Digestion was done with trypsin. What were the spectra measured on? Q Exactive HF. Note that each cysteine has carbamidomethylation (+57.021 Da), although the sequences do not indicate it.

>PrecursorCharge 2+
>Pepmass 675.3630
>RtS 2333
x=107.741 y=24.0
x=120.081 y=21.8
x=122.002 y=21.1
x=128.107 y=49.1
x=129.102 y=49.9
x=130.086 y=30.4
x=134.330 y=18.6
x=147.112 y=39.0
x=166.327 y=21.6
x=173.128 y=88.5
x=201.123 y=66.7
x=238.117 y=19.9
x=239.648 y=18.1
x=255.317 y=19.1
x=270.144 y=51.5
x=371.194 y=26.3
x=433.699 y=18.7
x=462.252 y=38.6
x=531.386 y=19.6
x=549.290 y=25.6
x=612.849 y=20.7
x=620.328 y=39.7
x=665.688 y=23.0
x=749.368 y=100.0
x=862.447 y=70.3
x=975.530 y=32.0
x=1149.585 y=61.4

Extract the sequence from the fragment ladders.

Precursor: m/z 675.3630; charge: 2+; neutral mass: 1348.711 Da.

Reading the y ions from the C-terminus, with water plus a proton (19.018) as the start:
y1 147.112: +128.094 = K
y? 462.252: +315.140 = a gap that may be E + W (this step gives no order)
y? 549.290: +87.038 = S
y? 620.328: +71.038 = A
y? 749.368: +129.040 = E
y? 862.447: +113.079 = L/I
y? 975.530: +113.083 = L/I
y? 1149.585: +174.055 = perhaps S + S
Last y ion to whole peptide (MH+): 200.13 = a gap that may be L/I + S, or T + V (this step gives no order)

What the steps support is (200.13 Da)(174.055 Da)LLEAS(315.140 Da)K; they leave the rest open. Each L may be isoleucine.

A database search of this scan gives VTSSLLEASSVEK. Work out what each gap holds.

VT weighs 200.116, for the gap of 200.13.
SS weighs 174.064, for the gap of 174.055.
SVE weighs 315.143, for the gap of 315.140.
Peptide mass: 1348.709 Da (calculated).

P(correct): 99%
Matched peaks: 147.11 y1 +K, 462.25 y4 +SVE, 549.29 y5 +S, 620.33 y6 +A, 749.37 y7 +E, 862.45 y8 +L, 975.53 y9 +L, 1149.59 y11 +SS, 201.12 b2 +VT, 129.10 y1-H2O, 130.09 y1-NH3, 270.14 b3-H2O, 173.13 a2